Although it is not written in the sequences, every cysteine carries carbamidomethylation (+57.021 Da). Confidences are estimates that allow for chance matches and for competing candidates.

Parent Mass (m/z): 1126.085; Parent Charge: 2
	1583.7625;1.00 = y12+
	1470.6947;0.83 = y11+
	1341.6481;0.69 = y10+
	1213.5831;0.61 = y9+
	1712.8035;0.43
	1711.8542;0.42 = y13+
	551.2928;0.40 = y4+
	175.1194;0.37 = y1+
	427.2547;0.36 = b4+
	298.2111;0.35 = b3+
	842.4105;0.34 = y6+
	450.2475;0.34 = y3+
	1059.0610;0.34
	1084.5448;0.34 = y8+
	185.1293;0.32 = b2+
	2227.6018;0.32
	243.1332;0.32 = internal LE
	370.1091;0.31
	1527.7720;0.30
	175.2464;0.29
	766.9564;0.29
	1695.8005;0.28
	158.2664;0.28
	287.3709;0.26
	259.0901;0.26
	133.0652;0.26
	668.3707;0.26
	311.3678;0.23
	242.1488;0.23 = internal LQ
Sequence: ALLELQLEQEELYQTFQR (high, 99%)
Modifications: none | Elemental formula: C101H159N25O33 | Calculated mass: 2250.1532 Da | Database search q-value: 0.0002 | Neutral mass: 2250.155 Da

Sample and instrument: Proteolytic enzyme: trypsin. Measurements were performed with Q Exactive HF as the instrument.